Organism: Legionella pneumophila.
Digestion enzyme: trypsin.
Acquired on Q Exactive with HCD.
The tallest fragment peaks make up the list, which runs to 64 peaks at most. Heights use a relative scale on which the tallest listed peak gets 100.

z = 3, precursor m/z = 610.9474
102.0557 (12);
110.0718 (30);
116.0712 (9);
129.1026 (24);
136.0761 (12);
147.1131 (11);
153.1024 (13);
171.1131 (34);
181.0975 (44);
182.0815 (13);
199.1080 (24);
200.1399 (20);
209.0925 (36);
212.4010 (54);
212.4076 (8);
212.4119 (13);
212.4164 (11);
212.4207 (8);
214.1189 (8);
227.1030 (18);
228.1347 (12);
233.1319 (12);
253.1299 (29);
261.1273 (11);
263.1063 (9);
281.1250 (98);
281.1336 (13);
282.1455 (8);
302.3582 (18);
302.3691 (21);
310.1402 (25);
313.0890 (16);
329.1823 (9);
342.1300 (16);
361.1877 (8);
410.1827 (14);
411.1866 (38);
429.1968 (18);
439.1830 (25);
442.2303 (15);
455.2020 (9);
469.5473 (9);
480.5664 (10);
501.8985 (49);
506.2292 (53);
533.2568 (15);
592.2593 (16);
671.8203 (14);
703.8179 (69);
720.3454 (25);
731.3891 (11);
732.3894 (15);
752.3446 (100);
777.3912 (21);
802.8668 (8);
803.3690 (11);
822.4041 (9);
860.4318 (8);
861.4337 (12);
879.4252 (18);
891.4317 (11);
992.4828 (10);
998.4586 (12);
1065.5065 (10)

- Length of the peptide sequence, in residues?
  It has 16 residues.

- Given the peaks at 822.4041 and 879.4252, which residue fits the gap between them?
  Between the peaks lies a gap of 57.0211, matching glycine (G), for which the residue mass is 57.0215.

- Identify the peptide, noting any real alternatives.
  EPTPPEDWGSTKPM(+15.99)DK (99%)

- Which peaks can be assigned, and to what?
  147.11,y1
506.23,y4
822.40,y7
879.43,y8
1065.51,y9
533.26,y9 2+
703.82,y12 2+
752.34,y13 2+
501.90,y13 3+
802.87,y14 2+
227.10,b2
129.10,y1-H2O
442.23,y4-CH4SO
671.82,y12-CH4SO 2+
720.35,y13-CH4SO 2+
209.09,b2-H2O
310.14,b3-H2O
102.06,a1
199.11,a2
342.13,PED internal
439.18,PPED internal
803.37,y14 2+ 13C